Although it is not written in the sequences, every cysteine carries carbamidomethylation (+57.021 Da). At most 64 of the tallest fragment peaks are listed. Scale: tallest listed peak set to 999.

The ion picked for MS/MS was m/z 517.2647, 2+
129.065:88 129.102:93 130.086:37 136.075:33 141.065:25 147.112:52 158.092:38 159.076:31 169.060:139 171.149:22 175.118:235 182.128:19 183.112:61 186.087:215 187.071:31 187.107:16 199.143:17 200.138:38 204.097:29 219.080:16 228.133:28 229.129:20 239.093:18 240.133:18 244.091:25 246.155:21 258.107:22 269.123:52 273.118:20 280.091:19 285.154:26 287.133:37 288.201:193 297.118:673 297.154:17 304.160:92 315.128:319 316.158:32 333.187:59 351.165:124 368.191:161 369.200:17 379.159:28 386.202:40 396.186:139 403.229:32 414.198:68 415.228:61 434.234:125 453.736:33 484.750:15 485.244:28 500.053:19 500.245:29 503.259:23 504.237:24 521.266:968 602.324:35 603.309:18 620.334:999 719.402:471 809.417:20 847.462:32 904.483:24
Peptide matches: {"EGQVVSTSAR": "99%"}
Modifications: none
Cleavages seen: 9 of 9
Protein match: Titin (Ttn, A2ASS6)
Position in protein: 34386-34395
Order taken from the database: none
Peaks accounted for: 158.092 is y(1)-NH3 | 159.076 is a(2) | 169.060 is b(2)-H2O | 171.149 is internal VV-CO | 175.118 is y(1) | 186.087 is internal GQ | 187.071 is b(2) | 187.107 is internal VS | 199.143 is internal VV | 200.138 is internal QV-CO | 228.133 is internal QV | 229.129 is y(2)-NH3 | 246.155 is y(2) | 285.154 is internal GQV | 287.133 is a(3) | 297.118 is b(3)-H2O | 315.128 is b(3) | 316.158 is y(3)-NH3 | 333.187 is y(3) | 386.202 is a(4) | 396.186 is b(4)-H2O | 414.198 is b(4) | 415.228 is y(8)-H2O²⁺ | 434.234 is y(4) | 503.259 is y(5)-H2O | 504.237 is y(5)-NH3 | 521.266 is y(5) | 602.324 is y(6)-H2O | 603.309 is y(6)-NH3 | 620.334 is y(6) | 719.402 is y(7) | 847.462 is y(8) | 904.483 is y(9)

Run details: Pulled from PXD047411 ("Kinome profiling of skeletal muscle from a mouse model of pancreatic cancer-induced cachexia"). Taxonomy: Mus musculus. Recorded for this sample: strain: C57BL/6J; material: quadriceps muscle; extract: multiplexed kinase inhibitor bead enrichment. Proteins were subjected to digestion with trypsin. Which instrument and fragmentation? Q Exactive HF and HCD.